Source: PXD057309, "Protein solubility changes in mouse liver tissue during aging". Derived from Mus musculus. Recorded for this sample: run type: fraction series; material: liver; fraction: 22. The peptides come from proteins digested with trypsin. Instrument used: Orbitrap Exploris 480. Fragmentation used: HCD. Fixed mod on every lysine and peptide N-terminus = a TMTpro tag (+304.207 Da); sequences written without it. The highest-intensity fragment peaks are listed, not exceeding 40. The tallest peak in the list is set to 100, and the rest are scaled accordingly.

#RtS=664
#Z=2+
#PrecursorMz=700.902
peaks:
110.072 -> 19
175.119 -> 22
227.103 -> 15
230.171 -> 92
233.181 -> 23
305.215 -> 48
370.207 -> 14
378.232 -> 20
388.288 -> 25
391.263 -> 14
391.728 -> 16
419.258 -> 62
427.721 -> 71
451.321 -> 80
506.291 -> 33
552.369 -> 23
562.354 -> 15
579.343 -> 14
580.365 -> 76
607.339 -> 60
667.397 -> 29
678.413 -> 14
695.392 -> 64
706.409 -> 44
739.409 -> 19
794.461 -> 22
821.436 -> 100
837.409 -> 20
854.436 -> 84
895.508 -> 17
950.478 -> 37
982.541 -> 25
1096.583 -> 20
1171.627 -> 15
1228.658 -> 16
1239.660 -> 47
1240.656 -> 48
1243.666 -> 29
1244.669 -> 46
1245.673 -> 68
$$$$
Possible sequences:
* NSTVDEK	99%
Organism: Mus musculus
Precursor neutral mass: 1399.789 Da
Order not shown by the fragments: none
Explained peaks:
305.215	intact tag
391.263	a1
419.258	b1
451.321	y1
506.291	b2
562.354	y2-18
579.343	a3
580.365	y2
607.339	b3
678.413	a4
695.392	y3
706.409	b4
794.461	y4
821.436	b5
895.508	y5
950.478	b6
982.541	y6